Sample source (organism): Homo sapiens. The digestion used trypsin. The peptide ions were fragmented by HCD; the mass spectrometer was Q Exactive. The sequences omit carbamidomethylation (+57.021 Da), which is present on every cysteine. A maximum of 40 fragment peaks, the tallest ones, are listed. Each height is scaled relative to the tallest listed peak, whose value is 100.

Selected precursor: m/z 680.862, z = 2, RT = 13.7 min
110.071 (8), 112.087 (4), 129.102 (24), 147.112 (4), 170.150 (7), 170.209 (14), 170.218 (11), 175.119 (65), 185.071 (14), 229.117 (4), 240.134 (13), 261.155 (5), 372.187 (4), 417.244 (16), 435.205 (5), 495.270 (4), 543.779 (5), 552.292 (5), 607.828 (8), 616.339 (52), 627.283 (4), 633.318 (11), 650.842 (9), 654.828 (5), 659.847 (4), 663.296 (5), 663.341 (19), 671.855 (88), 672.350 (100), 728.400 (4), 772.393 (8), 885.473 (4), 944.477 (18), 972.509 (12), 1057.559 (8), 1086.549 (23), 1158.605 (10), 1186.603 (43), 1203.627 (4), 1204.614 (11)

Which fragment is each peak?
y1 175.12 | y3 417.24 | y5 633.32 | y8 2+ 495.27 | y9 2+ 552.29 | y10 2+ 616.34 | b3 372.19 | b6 728.40 | b8 944.48 | b9 1057.56 | b10 1186.60 | y6-NH3 772.39 | y7-NH3 885.47 | y8-NH3 972.51 | y9-NH3 1086.55 | y9-NH3 2+ 543.78 | y10-NH3 2+ 607.83 | b2-H2O 240.13 | a10 1158.61 | prec-H2O 2+ 671.86 | prec-NH3 2+ 672.35 | Imm-R-NH3 112.09

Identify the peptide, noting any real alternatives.
EKNSLRSEIER
Estimated confidence: 99%
Other contenders: none close

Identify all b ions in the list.
b3, b6, b8, b9 and b10.